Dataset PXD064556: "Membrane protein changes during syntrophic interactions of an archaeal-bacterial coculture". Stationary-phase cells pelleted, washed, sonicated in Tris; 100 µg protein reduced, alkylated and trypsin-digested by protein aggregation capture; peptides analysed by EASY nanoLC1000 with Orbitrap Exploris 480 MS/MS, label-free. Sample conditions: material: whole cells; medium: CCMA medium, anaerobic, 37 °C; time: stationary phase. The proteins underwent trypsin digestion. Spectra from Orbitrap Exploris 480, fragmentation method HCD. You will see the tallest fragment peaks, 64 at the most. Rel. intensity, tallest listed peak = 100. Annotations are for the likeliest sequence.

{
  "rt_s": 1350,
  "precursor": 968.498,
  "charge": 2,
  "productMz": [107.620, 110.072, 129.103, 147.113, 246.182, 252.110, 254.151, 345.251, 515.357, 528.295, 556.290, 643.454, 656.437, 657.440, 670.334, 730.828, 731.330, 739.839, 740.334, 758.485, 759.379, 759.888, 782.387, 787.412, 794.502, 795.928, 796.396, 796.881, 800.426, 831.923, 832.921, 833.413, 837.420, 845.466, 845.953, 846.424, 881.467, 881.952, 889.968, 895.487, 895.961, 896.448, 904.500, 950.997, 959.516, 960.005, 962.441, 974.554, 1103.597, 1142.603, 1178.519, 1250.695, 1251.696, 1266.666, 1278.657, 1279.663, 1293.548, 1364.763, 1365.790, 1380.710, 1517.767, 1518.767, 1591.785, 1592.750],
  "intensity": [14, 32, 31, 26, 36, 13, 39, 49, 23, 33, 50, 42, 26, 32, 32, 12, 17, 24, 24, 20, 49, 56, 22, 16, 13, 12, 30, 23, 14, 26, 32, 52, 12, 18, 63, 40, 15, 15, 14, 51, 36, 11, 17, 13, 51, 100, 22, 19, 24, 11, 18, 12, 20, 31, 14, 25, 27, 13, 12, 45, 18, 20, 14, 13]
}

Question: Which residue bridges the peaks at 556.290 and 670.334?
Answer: The observed gap, 114.044, agrees with the residue mass of asparagine (N), 114.043.

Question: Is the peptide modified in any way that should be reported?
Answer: No modifications to list.

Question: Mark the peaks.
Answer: 147.113 [y(1)]; 246.182 [y(2)]; 345.251 [y(3)]; 515.357 [y(5)]; 643.454 [y(6)]; 758.485 [y(7)]; 974.554 [y(9)]; 1103.597 [y(10)]; 1266.666 [y(11)]; 1380.710 [y(12)]; 1517.767 [y(13)]; 832.921 [y(14)++]; 556.290 [b(5)]; 670.334 [b(6)]; 962.441 [b(8)]; 1178.519 [b(10)]; 1293.548 [b(11)]; 739.839 [b(13)++]; 129.103 [y(1)-H2O]; 254.151 [b(3)-H2O]; 730.828 [b(13)-H2O++]; 528.295 [a(5)]; 110.072 [Imm-H]; 731.330 [b(13)-H2O++ 13C]; 740.334 [b(13)++ 13C]; 1518.767 [y(13) 13C]

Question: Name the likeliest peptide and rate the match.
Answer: GTLFHNYETDDKGIVVK (99%)

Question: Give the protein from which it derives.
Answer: F420-non-reducing hydrogenase subunit alpha (vhuA, Q6LWL5, Methanococcus maripaludis), residues 375 to 391.